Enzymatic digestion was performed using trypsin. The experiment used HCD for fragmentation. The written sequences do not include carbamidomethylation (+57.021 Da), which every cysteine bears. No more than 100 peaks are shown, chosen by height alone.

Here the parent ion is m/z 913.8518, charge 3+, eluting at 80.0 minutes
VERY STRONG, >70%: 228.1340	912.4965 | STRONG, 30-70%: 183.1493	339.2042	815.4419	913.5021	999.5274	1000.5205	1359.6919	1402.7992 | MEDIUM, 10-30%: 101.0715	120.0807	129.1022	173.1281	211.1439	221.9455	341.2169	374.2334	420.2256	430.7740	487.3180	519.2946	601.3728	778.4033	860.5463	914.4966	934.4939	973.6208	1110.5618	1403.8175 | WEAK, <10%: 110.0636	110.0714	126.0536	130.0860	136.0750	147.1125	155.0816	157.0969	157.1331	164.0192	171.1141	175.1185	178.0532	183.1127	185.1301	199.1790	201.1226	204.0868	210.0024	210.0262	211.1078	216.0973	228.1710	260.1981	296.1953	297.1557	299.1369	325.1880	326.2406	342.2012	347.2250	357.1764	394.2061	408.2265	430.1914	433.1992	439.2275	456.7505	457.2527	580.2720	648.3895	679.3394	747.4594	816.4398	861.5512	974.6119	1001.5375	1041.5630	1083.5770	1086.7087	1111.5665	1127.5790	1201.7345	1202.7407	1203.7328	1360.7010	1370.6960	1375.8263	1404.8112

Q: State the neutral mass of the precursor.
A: Applying (m/z − 1.00728) × 3 yields 2738.534 Da.

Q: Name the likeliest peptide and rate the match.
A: LRHLQVILLDSNPLQSPPAQVCLK
Confidence in the match: near certain, 99%

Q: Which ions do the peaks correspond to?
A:
* 999.5274 = y9
* 1402.7992 = b12
* 339.2042 = int PLQ
* 815.4419 = y7
* 341.2169 = int LQV
* 860.5463 = b7
* 1110.5618 = y10-NH3
* 973.6208 = b8
* 487.3180 = b8++
* 129.1022 = y1-H2O
* 420.2256 = y3
* 374.2334 = b6++
* 101.0715 = immonium Q
* 430.7740 = b7++
* 601.3728 = b10++
* 519.2946 = y4
* 1086.7087 = b9
* 1201.7345 = b10
* 147.1125 = y1
* 456.7505 = y8++
* 1111.5665 = y10-NH3 isotope
* 110.0714 = immonium H
* 861.5512 = b7 isotope
* 816.4398 = y7 isotope
* 648.3895 = b5
* 747.4594 = b6
* 457.2527 = y8++ isotope
* 1127.5790 = y10
* 408.2265 = y7++
* 394.2061 = int PPAQ
* 1202.7407 = b10 isotope
* 325.1880 = int NPL
* 430.1914 = int LDSN
* 326.2406 = int VIL
* 297.1557 = int PAQ
* 130.0860 = y1-NH3
* 260.1981 = y2
* 342.2012 = int LLD